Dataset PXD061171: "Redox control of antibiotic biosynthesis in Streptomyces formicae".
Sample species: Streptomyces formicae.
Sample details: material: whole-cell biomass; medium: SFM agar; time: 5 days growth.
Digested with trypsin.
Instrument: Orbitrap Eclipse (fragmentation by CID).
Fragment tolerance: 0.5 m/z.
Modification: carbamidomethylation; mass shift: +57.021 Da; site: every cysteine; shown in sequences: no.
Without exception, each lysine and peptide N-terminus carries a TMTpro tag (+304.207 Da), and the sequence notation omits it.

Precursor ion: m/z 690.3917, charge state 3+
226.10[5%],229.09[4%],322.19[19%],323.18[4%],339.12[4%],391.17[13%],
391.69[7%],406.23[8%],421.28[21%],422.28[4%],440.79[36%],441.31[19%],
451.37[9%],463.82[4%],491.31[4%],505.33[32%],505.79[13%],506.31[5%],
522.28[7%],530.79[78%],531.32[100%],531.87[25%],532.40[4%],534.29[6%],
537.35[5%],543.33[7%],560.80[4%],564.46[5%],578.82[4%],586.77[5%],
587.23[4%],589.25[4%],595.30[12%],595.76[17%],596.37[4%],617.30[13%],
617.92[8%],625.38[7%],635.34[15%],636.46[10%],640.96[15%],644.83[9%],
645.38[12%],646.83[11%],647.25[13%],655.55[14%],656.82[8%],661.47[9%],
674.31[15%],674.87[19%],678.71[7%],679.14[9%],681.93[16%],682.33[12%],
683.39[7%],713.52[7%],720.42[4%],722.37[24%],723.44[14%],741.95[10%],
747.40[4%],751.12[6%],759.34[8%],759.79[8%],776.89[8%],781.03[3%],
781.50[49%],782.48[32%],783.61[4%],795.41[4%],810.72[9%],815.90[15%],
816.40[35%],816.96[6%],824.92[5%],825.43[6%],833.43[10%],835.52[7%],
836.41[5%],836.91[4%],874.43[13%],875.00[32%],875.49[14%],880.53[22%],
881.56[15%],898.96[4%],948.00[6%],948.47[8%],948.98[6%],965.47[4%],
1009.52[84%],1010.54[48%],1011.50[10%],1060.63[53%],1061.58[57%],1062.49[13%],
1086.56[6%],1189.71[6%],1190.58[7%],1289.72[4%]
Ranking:
1) YDVVVEPQLSTLVFR | very high
Monoisotopic mass: 2068.1529 Da
Error: +0.2 ppm
Intensity explained: 44%
Backbone bonds with an ion: 11 of 14
Species: Streptomyces formicae
Order not fixed by the main ion series: Y1-V3, P7-Q8
Fragment ions:
322.19,y2
421.28,y3
422.28,y3+i
440.79,b5(2+)
505.33,b6(2+)
530.79,y9(2+)
534.29,y4
595.76,y10(2+)
617.92,b8(2+)
635.34,y5
644.83,y11(2+)
674.87,b9(2+)
682.33,b3
683.39,b3+i
722.37,y6
723.44,y6+i
781.50,b4
835.52,y7
836.41,y7+i
874.43,b13(2+)
880.53,b5
881.56,b5+i
948.00,b14(2+)
1009.52,b6
1010.54,b6+i
1060.63,y9
1189.71,y10